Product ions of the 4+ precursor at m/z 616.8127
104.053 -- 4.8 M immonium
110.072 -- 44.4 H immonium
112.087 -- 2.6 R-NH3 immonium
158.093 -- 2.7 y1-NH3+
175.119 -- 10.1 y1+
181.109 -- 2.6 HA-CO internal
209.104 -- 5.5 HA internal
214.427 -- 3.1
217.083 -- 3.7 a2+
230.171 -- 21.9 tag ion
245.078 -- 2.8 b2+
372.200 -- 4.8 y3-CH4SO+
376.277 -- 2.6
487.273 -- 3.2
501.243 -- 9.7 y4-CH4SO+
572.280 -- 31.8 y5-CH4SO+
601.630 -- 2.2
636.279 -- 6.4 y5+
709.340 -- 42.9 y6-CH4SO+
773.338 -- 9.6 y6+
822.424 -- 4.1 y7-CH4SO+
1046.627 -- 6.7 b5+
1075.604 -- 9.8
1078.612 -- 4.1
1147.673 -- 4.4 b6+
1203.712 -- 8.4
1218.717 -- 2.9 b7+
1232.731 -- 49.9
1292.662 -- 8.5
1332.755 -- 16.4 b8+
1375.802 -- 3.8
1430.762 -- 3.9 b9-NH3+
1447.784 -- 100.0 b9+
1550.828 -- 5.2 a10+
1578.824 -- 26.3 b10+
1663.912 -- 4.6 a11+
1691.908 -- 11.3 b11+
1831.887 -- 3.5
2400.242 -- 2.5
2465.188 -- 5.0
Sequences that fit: {"DESK[TMT6plex]K[TMT6plex]TANDMIHAENM[Oxidation]R": "99%"}
Modifications: a TMT 6/10/11-plex tag on K4, a TMT 6/10/11-plex tag on K5 and oxidation on M16 | Theoretical neutral mass: 2463.2252 Da | Mass error: -1.4 ppm | Explained intensity: 79% | Neutral mass: 2463.222 Da | Order not fixed by the main ion series: D1-E2, S3-K5, A13-M16

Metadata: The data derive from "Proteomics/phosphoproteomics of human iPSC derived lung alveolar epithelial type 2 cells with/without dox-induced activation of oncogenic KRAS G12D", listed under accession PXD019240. The sample derives from Homo sapiens. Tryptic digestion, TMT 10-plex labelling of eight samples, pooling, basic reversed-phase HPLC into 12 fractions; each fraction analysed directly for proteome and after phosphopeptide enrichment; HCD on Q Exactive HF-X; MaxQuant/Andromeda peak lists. Sample details: strain: iPSC line with NKX2-1 GFP and SFTPC tdTomato reporters; material: iPSC-derived alveolar epithelial type 2 cells; genotype: doxycycline-inducible KRAS G12D in AAVS1; extract: whole proteome; tmt mix: doxycycline vs vehicle. The peptides come from proteins digested with trypsin. Analysis was carried out on Q Exactive HF-X. Fragments with a clear isotope pattern were recalculated as singly charged ions.